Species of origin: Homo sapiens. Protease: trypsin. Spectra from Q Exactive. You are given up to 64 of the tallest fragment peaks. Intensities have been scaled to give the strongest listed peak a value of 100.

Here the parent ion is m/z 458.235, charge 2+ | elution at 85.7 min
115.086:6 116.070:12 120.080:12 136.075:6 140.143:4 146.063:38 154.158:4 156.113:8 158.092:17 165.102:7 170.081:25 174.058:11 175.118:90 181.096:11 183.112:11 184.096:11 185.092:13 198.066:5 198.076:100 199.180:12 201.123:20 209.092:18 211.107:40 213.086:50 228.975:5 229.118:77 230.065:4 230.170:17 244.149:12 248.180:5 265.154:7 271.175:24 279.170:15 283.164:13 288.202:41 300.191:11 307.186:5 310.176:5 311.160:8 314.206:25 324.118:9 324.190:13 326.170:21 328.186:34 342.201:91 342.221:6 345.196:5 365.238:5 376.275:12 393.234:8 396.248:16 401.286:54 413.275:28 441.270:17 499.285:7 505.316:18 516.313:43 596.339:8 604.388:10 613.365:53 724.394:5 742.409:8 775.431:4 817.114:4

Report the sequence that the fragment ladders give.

The neutral mass is 914.455 Da for the 2+ precursor at m/z 458.235.

y ladder as read from the C-terminus, with water plus a proton (19.018) as the base:
y1 175.118: +156.100 = R
y2 288.202: +113.084 = L/I
y3 401.286: +113.084 = L/I
y4 516.313: +115.027 = D
y5 613.365: +97.052 = P
y6 742.409: +129.044 = E
MH+ minus the last y ion: 173.05 = M with the terminal +42.01

The peptide comes out as (ac)-MEPDIIR, calculated mass 914.453 Da. The ladders do not distinguish L from I.

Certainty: 99%
Fragment assignments: 146.06: a1, 158.09: y1-NH3, 174.06: b1, 175.12: y1, 271.18: y2-NH3, 288.20: y2, 307.19: y5 2+, 326.17: internal PDI, 342.20: internal DII, 401.29: y3, 499.29: y4-NH3, 516.31: y4, 596.34: y5-NH3, 613.37: y5, 724.39: y6-H2O, 742.41: y6